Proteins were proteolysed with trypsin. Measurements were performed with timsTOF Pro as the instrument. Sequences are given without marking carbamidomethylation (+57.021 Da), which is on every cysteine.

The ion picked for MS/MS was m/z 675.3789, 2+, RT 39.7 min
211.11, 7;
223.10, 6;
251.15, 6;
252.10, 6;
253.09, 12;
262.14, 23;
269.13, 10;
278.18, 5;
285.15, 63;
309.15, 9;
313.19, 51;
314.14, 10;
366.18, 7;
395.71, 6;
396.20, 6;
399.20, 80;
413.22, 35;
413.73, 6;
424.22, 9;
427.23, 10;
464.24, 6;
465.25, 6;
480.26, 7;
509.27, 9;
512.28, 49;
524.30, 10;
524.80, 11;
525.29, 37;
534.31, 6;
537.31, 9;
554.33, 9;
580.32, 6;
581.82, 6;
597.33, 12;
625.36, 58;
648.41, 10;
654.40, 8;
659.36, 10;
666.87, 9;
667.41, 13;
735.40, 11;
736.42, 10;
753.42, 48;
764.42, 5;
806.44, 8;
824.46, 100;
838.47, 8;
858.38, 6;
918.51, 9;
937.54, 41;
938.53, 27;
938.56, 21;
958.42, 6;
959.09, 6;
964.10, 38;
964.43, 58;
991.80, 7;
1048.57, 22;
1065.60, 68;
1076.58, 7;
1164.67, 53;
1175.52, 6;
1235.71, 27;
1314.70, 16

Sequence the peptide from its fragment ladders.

The precursor, m/z 675.3789 with charge state 2+, has neutral mass 1348.743 Da.

y series from the C-terminal end, starting value H2O + H+ (19.018):
y2 262.14: +243.12 = a gap consistent with D + K, or R + S
y3 399.20: +137.06 = H
y4 512.28: +113.08 = L/I
y5 625.36: +113.08 = L/I
y6 753.42: +128.06 = Q
y7 824.46: +71.04 = A
y8 937.54: +113.08 = L/I
y9 1065.60: +128.06 = Q
y10 1164.67: +99.07 = V
y11 1235.71: +71.04 = A
Interval from the last y ion to the full peptide (MH+): 114.04 = N

b ladder (N-terminus first), start = proton (1.007):
b? 285.15: +284.14 = a gap consistent with F + H, or Q + R
b? 413.22: +128.07 = Q
b? 597.33: +184.11 = a gap consistent with A + L/I
b? 838.47: +241.14 = a gap consistent with L/I + Q

These singly charged ions give only part of the sequence: NAVQLAQLLH[gap 243.12]. Read L as L or I.

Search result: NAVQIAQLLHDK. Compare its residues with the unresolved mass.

Gap 243.12 -> DK (243.122)
The whole peptide comes to 1348.746 Da, against 1348.743 measured.

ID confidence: 99%
Assignments: 253.09 = internal HD, 262.14 = y2, 285.15 = b3, 313.19 = internal QIA, 399.20 = y3, 413.22 = b4, 509.27 = b5-NH3, 512.28 = y4, 524.30 = y9-H2O^2, 524.80 = y9-H2O^2 isotope, 597.33 = b6, 625.36 = y5, 666.87 = parent-NH3^2, 753.42 = y6, 806.44 = y7-H2O, 824.46 = y7, 838.47 = b8, 937.54 = y8, 1048.57 = y9-NH3, 1065.60 = y9, 1164.67 = y10, 1235.71 = y11